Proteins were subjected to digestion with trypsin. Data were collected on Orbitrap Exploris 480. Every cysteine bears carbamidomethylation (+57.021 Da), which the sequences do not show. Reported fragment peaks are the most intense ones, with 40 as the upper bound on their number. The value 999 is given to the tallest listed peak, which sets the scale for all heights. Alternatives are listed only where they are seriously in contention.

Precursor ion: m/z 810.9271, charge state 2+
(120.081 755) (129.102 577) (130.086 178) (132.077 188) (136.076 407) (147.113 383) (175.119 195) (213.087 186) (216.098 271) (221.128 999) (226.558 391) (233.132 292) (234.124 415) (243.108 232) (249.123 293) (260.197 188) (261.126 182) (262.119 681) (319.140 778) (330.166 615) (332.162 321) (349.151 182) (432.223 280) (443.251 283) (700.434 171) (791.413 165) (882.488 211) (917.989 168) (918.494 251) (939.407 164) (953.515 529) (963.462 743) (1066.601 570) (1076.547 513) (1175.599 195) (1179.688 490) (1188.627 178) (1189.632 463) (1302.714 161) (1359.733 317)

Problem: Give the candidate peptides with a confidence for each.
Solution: NFGLLIGDTTAEEIK
How sure: 99%
Lower-ranked matches: none

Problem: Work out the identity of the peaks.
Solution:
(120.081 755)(immonium F) (129.102 577)(y1-18) (130.086 178)(y1-17) (132.077 188)(unassigned) (136.076 407)(unassigned) (147.113 383)(y1) (175.119 195)(unassigned) (213.087 186)(unassigned) (216.098 271)(unassigned) (221.128 999)(unassigned) (226.558 391)(unassigned) (233.132 292)(unassigned) (234.124 415)(a2) (243.108 232)(unassigned) (249.123 293)(unassigned) (260.197 188)(y2) (261.126 182)(unassigned) (262.119 681)(b2) (319.140 778)(b3) (330.166 615)(unassigned) (332.162 321)(unassigned) (349.151 182)(unassigned) (432.223 280)(b4) (443.251 283)(unassigned) (700.434 171)(unassigned) (791.413 165)(y7) (882.488 211)(unassigned) (917.989 168)(unassigned) (918.494 251)(unassigned) (939.407 164)(unassigned) (953.515 529)(unassigned) (963.462 743)(y9) (1066.601 570)(unassigned) (1076.547 513)(y10) (1175.599 195)(unassigned) (1179.688 490)(unassigned) (1188.627 178)(unassigned) (1189.632 463)(y11) (1302.714 161)(y12) (1359.733 317)(y13)